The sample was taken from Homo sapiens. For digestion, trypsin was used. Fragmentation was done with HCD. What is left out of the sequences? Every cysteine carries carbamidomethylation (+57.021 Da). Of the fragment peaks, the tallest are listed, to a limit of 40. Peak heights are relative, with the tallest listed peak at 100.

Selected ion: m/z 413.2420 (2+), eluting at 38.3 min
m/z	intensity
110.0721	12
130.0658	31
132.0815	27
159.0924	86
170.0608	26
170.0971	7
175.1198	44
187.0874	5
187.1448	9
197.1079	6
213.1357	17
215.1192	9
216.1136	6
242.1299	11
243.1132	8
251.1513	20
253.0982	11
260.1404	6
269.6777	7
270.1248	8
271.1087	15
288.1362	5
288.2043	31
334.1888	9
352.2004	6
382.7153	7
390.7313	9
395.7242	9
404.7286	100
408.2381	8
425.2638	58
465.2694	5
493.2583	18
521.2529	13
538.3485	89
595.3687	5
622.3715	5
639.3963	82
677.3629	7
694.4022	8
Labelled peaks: Imm-H (110.0721) | Imm-W (159.0924) | y1 (175.1198) | int LH (251.1513) | a2 (260.1404) | y4^2 (269.6777) | b2-18 (270.1248) | b2 (288.1362) | y2 (288.2043) | int TLH-18 (334.1888) | int TLH (352.2004) | precursor-17^2 (404.7286) | y3-17 (408.2381) | y3 (425.2638) | y4 (538.3485) | y5-17 (622.3715) | y5 (639.3963)
Call: WTLHLR
Confidence: 99%
Modified residues: none; Molecular formula: C39H60N12O8; Monoisotopic mass: 824.4657 Da; Intensity explained: 68%; Backbone bonds with an ion: 5 of 5; Species: Homo sapiens; Measured neutral mass: 824.469 Da; Order not fixed by the main ion series: none